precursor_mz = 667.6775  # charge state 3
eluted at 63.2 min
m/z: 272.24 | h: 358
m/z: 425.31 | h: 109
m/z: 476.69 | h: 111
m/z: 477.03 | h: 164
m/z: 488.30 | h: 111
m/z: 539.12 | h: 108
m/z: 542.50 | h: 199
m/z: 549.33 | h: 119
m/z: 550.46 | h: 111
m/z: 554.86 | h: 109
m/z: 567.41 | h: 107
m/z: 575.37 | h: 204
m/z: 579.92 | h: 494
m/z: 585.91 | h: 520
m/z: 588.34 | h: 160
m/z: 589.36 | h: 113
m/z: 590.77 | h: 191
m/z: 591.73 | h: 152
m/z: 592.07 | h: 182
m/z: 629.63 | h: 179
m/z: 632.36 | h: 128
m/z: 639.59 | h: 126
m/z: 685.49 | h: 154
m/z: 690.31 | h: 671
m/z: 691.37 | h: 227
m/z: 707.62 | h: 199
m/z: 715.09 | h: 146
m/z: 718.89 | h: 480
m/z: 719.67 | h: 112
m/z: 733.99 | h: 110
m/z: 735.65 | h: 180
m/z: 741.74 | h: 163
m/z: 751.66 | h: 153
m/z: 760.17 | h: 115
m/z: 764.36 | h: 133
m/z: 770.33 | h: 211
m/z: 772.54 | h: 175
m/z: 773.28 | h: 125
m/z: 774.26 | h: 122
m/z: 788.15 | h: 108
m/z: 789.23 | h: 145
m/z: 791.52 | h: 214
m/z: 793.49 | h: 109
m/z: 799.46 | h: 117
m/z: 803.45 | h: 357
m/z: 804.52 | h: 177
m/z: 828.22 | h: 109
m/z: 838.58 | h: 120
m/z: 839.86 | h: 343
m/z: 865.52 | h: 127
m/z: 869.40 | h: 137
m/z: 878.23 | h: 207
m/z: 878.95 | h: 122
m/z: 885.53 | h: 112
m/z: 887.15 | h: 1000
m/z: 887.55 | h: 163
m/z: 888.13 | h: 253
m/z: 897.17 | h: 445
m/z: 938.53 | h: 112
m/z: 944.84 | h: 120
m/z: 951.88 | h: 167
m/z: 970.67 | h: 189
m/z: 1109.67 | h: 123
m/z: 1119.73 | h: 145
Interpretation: DLPVYPAELSLLDSTDPR
How sure: 0.99
Modified residues: none
Chemical formula: C89H141N21O31
Intensity explained: 33%
Bonds covered: 11 of 17
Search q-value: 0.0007
Protein: Transcription factor Atoh1 (Atoh1, P48985)
Organism: Mus musculus
Measured neutral mass: 2000.011 Da
Assignments:
272.24,y(2)
425.31,b(4)
488.30,y(4)
575.37,y(5)
588.34,b(5)
685.49,b(6)
690.31,y(6)
691.37,y(6) 13C
707.62,y(13)^2
789.23,y(14)^2
803.45,y(7)
804.52,y(7) 13C
838.58,y(15)^2
865.52,b(16)^2
885.53,b(8)
887.15,y(16)^2

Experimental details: Organism(s): Mus musculus. Conditions of this sample: material: SHH medulloblastoma tumor; health: SHH medulloblastoma; extract: Flag/HA tandem affinity purification, on-bead trypsin digest. The proteins were cleaved with trypsin. MS instrument: LTQ Orbitrap Velos | fragmentation: CID. MS2 resolution: low (0.5 m/z tolerance).